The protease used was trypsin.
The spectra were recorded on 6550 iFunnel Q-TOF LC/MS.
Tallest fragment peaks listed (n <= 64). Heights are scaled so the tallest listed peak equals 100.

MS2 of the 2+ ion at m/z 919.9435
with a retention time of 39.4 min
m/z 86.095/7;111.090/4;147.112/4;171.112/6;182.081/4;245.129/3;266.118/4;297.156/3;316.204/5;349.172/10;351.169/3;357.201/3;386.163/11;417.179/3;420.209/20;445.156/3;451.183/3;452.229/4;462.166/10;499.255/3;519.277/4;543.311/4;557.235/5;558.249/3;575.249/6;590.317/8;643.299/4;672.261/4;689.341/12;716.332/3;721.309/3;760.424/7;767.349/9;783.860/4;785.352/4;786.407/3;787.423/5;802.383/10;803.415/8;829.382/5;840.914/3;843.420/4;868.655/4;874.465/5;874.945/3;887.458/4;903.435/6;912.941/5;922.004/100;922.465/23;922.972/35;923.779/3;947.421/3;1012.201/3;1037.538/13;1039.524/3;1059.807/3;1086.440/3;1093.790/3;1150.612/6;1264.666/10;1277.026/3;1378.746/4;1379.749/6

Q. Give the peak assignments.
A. 147.112 (y1+ +K); 349.172 (y3+ +SD); 420.209 (y4+ +A); 519.277 (y5+ +V); 590.317 (y6+ +A); 760.424 (y8+ +AV); 874.465 (y9+ +N); 1037.538 (y10+ +Y); 1150.612 (y11+ +L); 1264.666 (y12+ +N); 840.914 (y16++); 462.166 (b5+); 575.249 (b6+ +L); 802.383 (b8+ +NL); 557.235 (b6-H2O+); 672.261 (b7-NH3+); 785.352 (b8-NH3+); 947.421 (b9-H2O+); 417.179 (DGML internal); 86.095 (immonium L/I)

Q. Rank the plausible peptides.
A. SADGMLNLYNAVAVASDK
Match confidence: 99%